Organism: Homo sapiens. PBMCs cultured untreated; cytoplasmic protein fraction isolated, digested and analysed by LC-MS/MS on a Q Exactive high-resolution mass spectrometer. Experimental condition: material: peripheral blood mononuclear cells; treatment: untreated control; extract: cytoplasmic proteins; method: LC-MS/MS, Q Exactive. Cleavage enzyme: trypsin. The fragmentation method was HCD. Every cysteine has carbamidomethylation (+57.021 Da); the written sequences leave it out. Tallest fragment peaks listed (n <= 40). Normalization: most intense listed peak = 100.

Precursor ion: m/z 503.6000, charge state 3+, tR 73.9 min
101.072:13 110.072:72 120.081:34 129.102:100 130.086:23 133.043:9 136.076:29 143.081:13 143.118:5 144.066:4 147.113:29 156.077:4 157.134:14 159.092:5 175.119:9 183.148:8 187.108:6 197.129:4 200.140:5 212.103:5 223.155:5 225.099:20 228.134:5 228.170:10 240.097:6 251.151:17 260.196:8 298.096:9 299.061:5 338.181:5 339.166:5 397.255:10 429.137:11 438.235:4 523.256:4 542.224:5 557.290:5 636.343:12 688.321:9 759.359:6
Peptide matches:
* LASHLNLAMCHLK picked at isotope +1 (prob. 0.90)
Bond coverage: 7 of 12; Taxon: Homo sapiens; Observed mass: 1507.778 Da (M+1 peak); Residues whose order the peaks leave open: L1-N6
Ion assignments: 147.113 [y1], 260.196 [y2], 397.255 [y3], 557.290 [y4], 688.321 [y5], 759.359 [y6], 636.343 [b6], 129.102 [y1-H2O], 130.086 [y1-NH3], 157.134 [a2], 338.181 [internal-SHL], 429.137 [internal-MCH], 542.224 [internal-MCHL], 110.072 [imm H], 133.043 [imm C(cam)]